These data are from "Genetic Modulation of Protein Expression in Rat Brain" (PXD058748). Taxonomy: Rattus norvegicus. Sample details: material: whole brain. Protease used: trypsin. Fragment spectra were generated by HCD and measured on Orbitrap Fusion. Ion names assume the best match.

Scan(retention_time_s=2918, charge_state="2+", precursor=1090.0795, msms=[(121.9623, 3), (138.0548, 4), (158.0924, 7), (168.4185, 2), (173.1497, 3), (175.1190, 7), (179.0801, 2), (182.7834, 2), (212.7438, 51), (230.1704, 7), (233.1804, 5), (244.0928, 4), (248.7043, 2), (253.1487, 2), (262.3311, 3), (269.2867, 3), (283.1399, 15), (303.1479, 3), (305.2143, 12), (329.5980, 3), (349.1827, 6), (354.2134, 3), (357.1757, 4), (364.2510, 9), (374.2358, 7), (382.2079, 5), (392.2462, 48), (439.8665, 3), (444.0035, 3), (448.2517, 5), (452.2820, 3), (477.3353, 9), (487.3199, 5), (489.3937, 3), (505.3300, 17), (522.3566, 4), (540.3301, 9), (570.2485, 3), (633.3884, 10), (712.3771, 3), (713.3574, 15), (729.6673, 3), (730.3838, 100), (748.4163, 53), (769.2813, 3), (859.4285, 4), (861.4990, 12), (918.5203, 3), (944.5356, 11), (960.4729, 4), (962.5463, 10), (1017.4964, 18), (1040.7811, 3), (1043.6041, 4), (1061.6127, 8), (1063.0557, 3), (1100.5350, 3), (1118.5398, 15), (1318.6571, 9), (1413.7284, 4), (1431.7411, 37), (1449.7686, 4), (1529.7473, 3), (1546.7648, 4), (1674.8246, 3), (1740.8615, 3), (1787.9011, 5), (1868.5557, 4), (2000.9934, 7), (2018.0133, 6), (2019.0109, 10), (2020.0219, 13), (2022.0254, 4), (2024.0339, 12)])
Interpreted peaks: 175.1190: y1, 349.1827: y3, 448.2517: y4, 730.3838: y7, 859.4285: y8, 960.4729: y9, 1017.4964: y10, 1118.5398: y11, 1318.6571: y13, 1431.7411: y14, 1546.7648: y15, 1674.8246: y16, 1787.9011: y17, 392.2462: b1, 505.3300: b2, 633.3884: b3, 748.4163: b4, 861.4990: b5, 962.5463: b6, 1061.6127: b7, 1449.7686: b11, 158.0924: y1-NH3, 712.3771: y7-H2O, 713.3574: y7-NH3, 1100.5350: y11-H2O, 1413.7284: y14-H2O, 1529.7473: y15-NH3, 487.3199: b2-H2O, 944.5356: b6-H2O, 1043.6041: b7-H2O, 364.2510: a1, 477.3353: a2, 244.0928: int(QD), 283.1399: int(PGQ), 357.1757: int(IQD), 382.2079: int(PGQV), 305.2143: tag ion
Sequence: [+304.2071]-SIQDLTVTGTEPGQVSSR
Estimated probability: 99%
Alternative assignments: none
Chemical formula: C85[13C]7H156N24[15N]2O34; Monoisotopic mass: 2178.1453 Da; Precursor error: -0.4 ppm; Bond coverage: 14 of 17; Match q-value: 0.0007; Neutral mass: 2178.144 Da; Residues whose order the peaks leave open: P12-Q14